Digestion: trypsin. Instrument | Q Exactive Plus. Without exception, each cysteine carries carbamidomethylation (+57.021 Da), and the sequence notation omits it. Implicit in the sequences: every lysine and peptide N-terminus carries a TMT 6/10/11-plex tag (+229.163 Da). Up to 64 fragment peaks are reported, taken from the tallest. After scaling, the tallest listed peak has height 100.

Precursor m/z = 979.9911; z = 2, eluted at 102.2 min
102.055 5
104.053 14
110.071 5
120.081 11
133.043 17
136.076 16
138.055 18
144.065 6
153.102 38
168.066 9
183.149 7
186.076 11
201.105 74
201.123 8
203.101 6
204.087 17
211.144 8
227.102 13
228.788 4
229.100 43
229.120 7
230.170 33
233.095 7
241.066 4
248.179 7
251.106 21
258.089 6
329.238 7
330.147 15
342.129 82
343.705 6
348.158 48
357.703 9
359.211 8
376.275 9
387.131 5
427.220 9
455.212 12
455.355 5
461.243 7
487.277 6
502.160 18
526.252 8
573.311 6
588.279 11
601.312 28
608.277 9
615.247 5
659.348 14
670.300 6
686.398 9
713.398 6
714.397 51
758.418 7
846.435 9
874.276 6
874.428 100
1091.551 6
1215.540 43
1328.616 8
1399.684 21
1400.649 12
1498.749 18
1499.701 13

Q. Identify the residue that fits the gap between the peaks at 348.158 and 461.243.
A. Observed 113.085, residue mass 113.084, matched to leucine or isoleucine (L/I).

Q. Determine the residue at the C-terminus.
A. Threonine [T].

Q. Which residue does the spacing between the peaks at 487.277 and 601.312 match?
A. A gap of 114.035 fits asparagine (N), residue mass 114.043.

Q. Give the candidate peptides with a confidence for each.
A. EQNICPEDLAVIPMT - 99%

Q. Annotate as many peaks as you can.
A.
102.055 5 y1-H2O
104.053 14 immonium M
110.071 5 unknown
120.081 11 unknown
133.043 17 immonium C(cam)
136.076 16 unknown
138.055 18 unknown
144.065 6 unknown
153.102 38 unknown
168.066 9 unknown
183.149 7 unknown
186.076 11 unknown
201.105 74 unknown
201.123 8 unknown
203.101 6 unknown
204.087 17 unknown
211.144 8 unknown
227.102 13 unknown
228.788 4 unknown
229.100 43 unknown
229.120 7 unknown
230.170 33 intact tag
233.095 7 y2-H2O
241.066 4 unknown
248.179 7 unknown
251.106 21 y2
258.089 6 unknown
329.238 7 unknown
330.147 15 y3-H2O
342.129 82 internal-PED
343.705 6 unknown
348.158 48 y3
357.703 9 unknown
359.211 8 b1
376.275 9 unknown
387.131 5 internal-CPE
427.220 9 unknown
455.212 12 internal-PEDL
455.355 5 unknown
461.243 7 y4
487.277 6 b2
502.160 18 internal-CPED
526.252 8 internal-PEDLA
573.311 6 a3
588.279 11 unknown
601.312 28 b3
608.277 9 unknown
615.247 5 unknown
659.348 14 unknown
670.300 6 unknown
686.398 9 a4
713.398 6 unknown
714.397 51 b4
758.418 7 unknown
846.435 9 a5
874.276 6 unknown
874.428 100 b5
1091.551 6 unknown
1215.540 43 b8
1328.616 8 b9
1399.684 21 b10
1400.649 12 unknown
1498.749 18 b11
1499.701 13 unknown

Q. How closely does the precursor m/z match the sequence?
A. Calculation gives m/z 979.9919, hence an error of -0.8 ppm.

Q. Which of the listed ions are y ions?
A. y2, y3 and y4.

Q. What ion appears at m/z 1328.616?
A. m/z 1328.616 corresponds to b9, i.e. the first 9 residues (EQNICPEDL), charge 1+.

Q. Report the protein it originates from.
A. Prolactin-inducible protein homolog (PIP, F6V6R7), residues 119 to 133.